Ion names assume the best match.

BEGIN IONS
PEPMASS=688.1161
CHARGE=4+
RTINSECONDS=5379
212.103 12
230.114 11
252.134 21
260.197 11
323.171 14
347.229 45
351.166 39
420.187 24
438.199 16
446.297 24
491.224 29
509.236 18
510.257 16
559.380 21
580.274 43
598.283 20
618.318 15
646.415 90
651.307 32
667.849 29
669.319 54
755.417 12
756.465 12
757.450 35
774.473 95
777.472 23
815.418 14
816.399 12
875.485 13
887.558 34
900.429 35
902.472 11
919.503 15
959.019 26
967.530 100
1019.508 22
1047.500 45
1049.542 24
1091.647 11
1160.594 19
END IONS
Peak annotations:
  260.197 y2 +IK
  347.229 y3 +S
  446.297 y4 +V
  559.380 y5 +L
  646.415 y6 +S
  774.473 y7 +Q
  887.558 y8 +L
  1091.647 y10 +GF
  875.485 y15(2+)
  967.530 y17(2+) +PS
  598.283 b7
  669.319 b8 +A
  756.465 y7-H2O
  757.450 y7-NH3
  959.019 y17-NH3(2+)
  351.166 b4-H2O
  438.199 b5-H2O
  509.236 b6-H2O
  580.274 b7-H2O
  651.307 b8-H2O
  212.103 int AAS-H2O
  230.114 int AAS
Best match: EPAASAAAFPSQRTSWGFLQSLVSIK
Assignment confidence: fairly confident, 90%
PTMs: none; Molecular formula: C125H193N33O37; Share of listed intensity explained: 67%; Cleavages seen: 12 of 25; Source protein: Zinc finger protein 281 (ZNF281, Q9Y2X9); Protein positions: 103-128

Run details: Organism: Homo sapiens. Experimental condition: strain: U2OS; treatment: hydroxyurea; time: 24 h; extract: His10-SUMO-2 conjugate purification (denaturing). The protease here was trypsin. How were the ions fragmented? By HCD.